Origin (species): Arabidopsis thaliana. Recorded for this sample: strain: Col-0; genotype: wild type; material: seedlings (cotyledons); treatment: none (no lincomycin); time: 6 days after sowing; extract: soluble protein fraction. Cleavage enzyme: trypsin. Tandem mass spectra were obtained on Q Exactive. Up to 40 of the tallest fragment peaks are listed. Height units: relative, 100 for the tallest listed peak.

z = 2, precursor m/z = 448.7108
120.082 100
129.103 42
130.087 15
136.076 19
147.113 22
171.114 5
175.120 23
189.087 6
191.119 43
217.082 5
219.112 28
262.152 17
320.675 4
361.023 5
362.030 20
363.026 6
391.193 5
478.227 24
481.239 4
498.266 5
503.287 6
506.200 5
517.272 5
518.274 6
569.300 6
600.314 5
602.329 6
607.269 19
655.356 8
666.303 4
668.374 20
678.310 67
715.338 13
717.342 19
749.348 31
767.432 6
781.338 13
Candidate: FAAESESR 0.99
Chemical formula: C37H57N11O15 | Precursor error: +3.9 ppm | Backbone bonds with an ion: 7 of 7 | Protein's organism: Arabidopsis thaliana
Peak identities:
  175.120 y1
  262.152 y2
  391.193 y3
  478.227 y4
  607.269 y5
  678.310 y6
  749.348 y7
  219.112 b2
  191.119 a2
  189.087 int ES-CO
  217.082 int ES
  120.082 Imm-F